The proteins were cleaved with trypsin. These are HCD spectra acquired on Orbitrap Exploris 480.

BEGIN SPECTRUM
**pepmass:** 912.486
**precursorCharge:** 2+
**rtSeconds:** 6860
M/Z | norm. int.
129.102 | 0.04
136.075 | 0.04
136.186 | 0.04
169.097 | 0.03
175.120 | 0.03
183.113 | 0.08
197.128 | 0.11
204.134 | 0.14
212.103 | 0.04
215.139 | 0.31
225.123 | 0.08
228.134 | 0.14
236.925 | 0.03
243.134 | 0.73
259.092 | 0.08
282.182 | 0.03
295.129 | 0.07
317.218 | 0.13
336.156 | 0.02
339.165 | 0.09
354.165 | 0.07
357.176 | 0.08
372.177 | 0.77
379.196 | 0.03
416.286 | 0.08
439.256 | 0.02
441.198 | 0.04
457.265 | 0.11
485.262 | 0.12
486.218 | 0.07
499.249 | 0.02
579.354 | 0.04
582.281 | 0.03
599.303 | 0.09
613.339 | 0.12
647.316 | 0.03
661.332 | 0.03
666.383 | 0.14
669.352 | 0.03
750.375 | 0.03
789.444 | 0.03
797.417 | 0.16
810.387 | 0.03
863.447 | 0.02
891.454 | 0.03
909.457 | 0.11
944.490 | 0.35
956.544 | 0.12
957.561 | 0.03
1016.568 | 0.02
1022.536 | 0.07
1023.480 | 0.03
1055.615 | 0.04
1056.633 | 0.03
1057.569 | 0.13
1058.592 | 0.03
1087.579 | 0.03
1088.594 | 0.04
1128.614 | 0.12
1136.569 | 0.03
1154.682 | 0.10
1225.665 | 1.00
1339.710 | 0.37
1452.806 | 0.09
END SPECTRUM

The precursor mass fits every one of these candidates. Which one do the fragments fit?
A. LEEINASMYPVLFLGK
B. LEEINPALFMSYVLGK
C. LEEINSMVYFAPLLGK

B. b and y ion matches: 10 for A, 17 for B and 10 for C.

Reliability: 99%
Marked peaks: 1225.665 [y11], 372.177 [b3], 243.134 [b2], 1339.710 [y12], 944.490 [y8], 215.139 [a2], 797.417 [y7], 666.383 [y6], 204.134 [y2], 228.134 [IN internal], 1057.569 [y9], 317.218 [y3], 613.339 [y11++], 485.262 [b4], 1128.614 [y10], 457.265 [a4], 599.303 [b5], 1452.806 [y13], 339.165 [EIN-H2O internal], 357.176 [EIN internal], 259.092 [EE internal], 416.286 [y4], 225.123 [b2-H2O], 486.218 [EEIN internal], 354.165 [b3-H2O], 136.075 [immonium Y], 129.102 [y1-H2O], 579.354 [y5], 212.103 [NP internal], 750.375 [b7-NH3], 169.097 [PA internal], 582.281 [b5-NH3], 282.182 [PAL internal], 863.447 [b8-NH3]